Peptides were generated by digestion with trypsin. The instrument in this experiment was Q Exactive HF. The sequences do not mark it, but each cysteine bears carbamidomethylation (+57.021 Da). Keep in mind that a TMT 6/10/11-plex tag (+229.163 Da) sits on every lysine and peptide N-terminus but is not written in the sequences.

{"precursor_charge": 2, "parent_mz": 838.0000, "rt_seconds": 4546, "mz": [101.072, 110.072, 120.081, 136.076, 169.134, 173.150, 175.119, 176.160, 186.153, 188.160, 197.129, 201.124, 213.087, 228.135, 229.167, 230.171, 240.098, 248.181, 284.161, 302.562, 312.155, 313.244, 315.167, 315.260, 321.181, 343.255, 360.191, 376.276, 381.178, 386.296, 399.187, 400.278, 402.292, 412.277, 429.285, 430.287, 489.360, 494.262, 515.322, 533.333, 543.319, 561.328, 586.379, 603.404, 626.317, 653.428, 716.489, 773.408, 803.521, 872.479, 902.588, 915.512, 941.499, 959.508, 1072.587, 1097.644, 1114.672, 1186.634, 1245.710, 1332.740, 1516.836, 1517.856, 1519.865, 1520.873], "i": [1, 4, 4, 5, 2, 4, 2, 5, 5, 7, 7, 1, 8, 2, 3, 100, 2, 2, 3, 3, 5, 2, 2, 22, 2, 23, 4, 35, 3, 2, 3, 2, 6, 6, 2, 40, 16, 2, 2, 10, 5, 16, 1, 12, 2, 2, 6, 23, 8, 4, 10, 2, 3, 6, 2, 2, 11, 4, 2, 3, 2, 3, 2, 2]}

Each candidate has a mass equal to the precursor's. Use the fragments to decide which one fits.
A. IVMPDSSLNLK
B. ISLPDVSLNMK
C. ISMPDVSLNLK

C, namely ISMPDVSLNLK.

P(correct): 0.99
Fragment ions:
- int. SL, 201.124
- int. PD, 213.087
- int. LN, 228.135
- cleaved tag, 230.171
- int. PDV, 312.155
- int. SLN, 315.167
- a1+, 315.260
- b1+, 343.255
- y1+, 376.276
- int. PDVS, 399.187
- a2+, 402.292
- b2-H2O+, 412.277
- b2+, 430.287
- y2+, 489.360
- a3+, 533.333
- b3-H2O+, 543.319
- b3+, 561.328
- y3-NH3+, 586.379
- y3+, 603.404
- int. PDVSLN, 626.317
- y4+, 716.489
- b5+, 773.408
- y5+, 803.521
- b6+, 872.479
- y6+, 902.588
- b7-H2O+, 941.499
- b7+, 959.508
- b8+, 1072.587
- y8-NH3+, 1097.644
- y8+, 1114.672
- b9+, 1186.634
- y9+, 1245.710
- y10+, 1332.740